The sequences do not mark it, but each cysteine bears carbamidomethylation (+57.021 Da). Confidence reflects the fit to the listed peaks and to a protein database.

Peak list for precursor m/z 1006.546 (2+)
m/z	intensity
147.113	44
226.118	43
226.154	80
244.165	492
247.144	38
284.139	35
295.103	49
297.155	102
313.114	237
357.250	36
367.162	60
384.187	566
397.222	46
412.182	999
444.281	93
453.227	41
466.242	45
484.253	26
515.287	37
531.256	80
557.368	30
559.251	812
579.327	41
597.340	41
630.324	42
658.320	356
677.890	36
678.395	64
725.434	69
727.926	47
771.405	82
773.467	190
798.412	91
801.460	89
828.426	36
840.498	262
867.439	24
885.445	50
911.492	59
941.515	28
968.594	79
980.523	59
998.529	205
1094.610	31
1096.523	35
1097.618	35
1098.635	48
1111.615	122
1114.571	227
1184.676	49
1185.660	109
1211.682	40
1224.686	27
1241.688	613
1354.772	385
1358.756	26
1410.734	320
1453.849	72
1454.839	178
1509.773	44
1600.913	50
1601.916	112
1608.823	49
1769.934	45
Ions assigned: {"147.113": "y(1) +K", "244.165": "y(2) +P", "357.250": "y(3) +L", "444.281": "y(4) +S", "557.368": "y(5) +I", "840.498": "y(7) +PW", "968.594": "y(8) +K", "1184.676": "y(10) +SE", "1241.688": "y(11) +G", "1354.772": "y(12) +I", "677.890": "y(12)++", "1453.849": "y(13) +V", "1600.913": "y(14) +F", "313.114": "b(3) +[Glu->pyro-Glu]-ESN", "412.182": "b(4) +V", "559.251": "b(5) +F", "658.320": "b(6) +V", "771.405": "b(7) +I", "828.426": "b(8) +G", "226.154": "y(2)-H2O", "725.434": "y(6)-H2O", "295.103": "b(3)-H2O", "384.187": "a(4)", "531.256": "a(5)", "630.324": "a(6)", "247.144": "int(VF)", "284.139": "int(PW)", "397.222": "int(PWI)", "484.253": "int(PWIS)", "597.340": "int(PWISL)"}
Matches:
* [Glu->pyro-Glu]-ESNVFVIGSEKPWISLPK (75%)
* something unlisted (25%)

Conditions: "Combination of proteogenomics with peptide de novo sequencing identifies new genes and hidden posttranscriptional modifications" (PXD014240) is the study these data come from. The biological source of the sample is Sordaria macrospora. Experimental condition: strain: R19027 (wild type); genotype: wild type; genome: PRJNA391581; material: mycelium; time: 7 days; medium: BMM liquid medium; method: trypsin digestion, pH 8. Protease used: trypsin.